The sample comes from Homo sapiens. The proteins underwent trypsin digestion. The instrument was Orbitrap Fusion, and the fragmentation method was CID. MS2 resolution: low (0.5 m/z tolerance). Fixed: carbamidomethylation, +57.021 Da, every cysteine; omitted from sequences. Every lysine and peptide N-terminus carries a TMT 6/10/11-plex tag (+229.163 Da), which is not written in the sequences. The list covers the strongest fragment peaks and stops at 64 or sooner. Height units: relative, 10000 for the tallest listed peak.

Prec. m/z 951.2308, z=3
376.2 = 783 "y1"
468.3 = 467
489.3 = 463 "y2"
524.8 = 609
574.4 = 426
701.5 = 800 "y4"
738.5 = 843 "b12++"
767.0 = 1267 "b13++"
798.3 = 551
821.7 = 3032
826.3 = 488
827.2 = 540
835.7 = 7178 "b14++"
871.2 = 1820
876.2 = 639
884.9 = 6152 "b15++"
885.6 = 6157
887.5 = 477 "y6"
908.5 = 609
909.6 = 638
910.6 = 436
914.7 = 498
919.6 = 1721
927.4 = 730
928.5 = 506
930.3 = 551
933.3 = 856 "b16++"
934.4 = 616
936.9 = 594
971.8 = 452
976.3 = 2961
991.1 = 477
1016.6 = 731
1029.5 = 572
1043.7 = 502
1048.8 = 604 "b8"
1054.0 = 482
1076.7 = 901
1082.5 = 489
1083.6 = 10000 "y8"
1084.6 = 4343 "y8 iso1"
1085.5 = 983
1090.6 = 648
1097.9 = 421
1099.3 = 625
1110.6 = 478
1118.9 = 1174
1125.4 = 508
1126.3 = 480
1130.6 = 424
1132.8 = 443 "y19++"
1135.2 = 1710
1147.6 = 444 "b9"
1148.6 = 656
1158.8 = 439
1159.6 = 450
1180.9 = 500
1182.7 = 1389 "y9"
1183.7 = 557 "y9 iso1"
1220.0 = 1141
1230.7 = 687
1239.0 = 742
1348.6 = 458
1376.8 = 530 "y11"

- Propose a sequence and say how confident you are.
  SGLTPLHLVAQEGHVPVADVLIK
Probability correct: 99%

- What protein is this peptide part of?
  Ankyrin-1 (ANK1, P16157), residues 667 to 689.

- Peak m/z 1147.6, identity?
  What appears at m/z 1147.6 is b9, namely the first 9 residues (SGLTPLHLV), charge 1+.

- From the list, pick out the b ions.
  b8, b9, b12, b13, b14, b15 and b16.